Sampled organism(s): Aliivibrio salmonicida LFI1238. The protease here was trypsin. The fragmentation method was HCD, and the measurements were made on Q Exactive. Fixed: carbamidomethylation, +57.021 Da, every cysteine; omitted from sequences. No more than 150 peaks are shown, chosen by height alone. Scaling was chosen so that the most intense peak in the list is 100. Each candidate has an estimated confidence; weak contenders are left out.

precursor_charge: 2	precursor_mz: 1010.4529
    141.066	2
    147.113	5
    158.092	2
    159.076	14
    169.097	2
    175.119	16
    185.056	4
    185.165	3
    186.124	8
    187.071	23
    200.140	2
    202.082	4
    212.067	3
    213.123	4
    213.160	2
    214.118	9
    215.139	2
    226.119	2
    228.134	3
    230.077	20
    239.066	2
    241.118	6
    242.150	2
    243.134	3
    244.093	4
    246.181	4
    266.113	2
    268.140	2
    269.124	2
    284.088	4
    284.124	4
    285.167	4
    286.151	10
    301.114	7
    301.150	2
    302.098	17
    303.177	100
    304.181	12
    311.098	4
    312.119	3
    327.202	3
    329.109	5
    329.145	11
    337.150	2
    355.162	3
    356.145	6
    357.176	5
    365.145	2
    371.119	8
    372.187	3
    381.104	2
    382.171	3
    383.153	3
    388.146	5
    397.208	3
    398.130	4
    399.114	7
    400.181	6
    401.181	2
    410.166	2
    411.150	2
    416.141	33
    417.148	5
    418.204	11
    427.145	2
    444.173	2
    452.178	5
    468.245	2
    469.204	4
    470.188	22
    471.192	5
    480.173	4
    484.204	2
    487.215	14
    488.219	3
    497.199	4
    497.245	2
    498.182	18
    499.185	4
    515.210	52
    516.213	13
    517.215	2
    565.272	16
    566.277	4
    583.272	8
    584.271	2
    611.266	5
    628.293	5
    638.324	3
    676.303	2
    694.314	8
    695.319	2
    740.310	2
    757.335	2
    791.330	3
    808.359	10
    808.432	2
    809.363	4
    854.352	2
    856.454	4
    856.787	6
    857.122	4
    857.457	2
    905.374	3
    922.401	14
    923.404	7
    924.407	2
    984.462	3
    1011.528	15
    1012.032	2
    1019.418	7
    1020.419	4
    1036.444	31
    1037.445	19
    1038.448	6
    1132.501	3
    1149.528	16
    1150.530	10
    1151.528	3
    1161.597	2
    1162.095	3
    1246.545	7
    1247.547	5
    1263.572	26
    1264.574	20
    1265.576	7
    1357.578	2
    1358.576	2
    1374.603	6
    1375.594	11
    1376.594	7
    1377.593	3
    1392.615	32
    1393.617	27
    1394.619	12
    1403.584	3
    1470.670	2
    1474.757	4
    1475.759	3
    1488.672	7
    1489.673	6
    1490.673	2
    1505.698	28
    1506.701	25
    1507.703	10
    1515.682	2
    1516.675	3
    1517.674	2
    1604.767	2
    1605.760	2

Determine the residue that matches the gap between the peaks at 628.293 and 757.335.
The match is glutamate (E): gap 129.042, residue mass 129.043.

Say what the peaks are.
175.12 = y1, 303.18 = y2, 418.20 = y3, 565.27 = y4, 694.31 = y5, 808.36 = y6, 922.40 = y7, 1036.44 = y8, 1149.53 = y9, 1263.57 = y10, 1392.62 = y11, 1505.70 = y12, 1604.77 = y13, 187.07 = b2, 302.10 = b3, 416.14 = b4, 515.21 = b5, 628.29 = b6, 757.34 = b7, 984.46 = b9, 158.09 = y1-17, 285.17 = y2-18, 286.15 = y2-17, 676.30 = y5-18, 791.33 = y6-17, 905.37 = y7-17, 1019.42 = y8-17, 1132.50 = y9-17, 1246.55 = y10-17, 1374.60 = y11-18, 1375.59 = y11-17, 1488.67 = y12-17, 284.09 = b3-18, 398.13 = b4-18, 399.11 = b4-17, 497.20 = b5-18, 498.18 = b5-17, 611.27 = b6-17, 740.31 = b7-17, 854.35 = b8-17, 159.08 = a2, 388.15 = a4, 487.22 = a5, 185.17 = int VI-28, 186.12 = int NV-28, 200.14 = int NL-28, 202.08 = int DN-28, 213.16 = int VI, 214.12 = int NV, 215.14 = int IE-28, 228.13 = int NL, 230.08 = int DN, 243.13 = int IE, 244.09 = int EN, 301.11 = int ADN, 327.20 = int NVI, 329.15 = int DNV, 357.18 = int IEN, 400.18 = int ADNV, 304.18 = y2 M+1, 401.18 = int ADNV M+1, 417.15 = b4 M+1, 488.22 = a5 M+1, 499.19 = b5-17 M+1, 516.21 = b5 M+1, 517.22 = b5 M+2, 566.28 = y4 M+1, 695.32 = y5 M+1, 809.36 = y6 M+1, 923.40 = y7 M+1, 924.41 = y7 M+2, 1020.42 = y8-17 M+1, 1037.45 = y8 M+1, 1038.45 = y8 M+2, 1150.53 = y9 M+1, 1151.53 = y9 M+2, 1247.55 = y10-17 M+1, 1264.57 = y10 M+1, 1265.58 = y10 M+2, 1376.59 = y11-17 M+1, 1377.59 = y11-17 M+2, 1393.62 = y11 M+1, 1394.62 = y11 M+2, 1489.67 = y12-17 M+1, 1490.67 = y12-17 M+2, 1506.70 = y12 M+1, 1507.70 = y12 M+2, 1605.76 = y13 M+1

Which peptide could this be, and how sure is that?
DADNVIENLNNNEFDQR [0.99]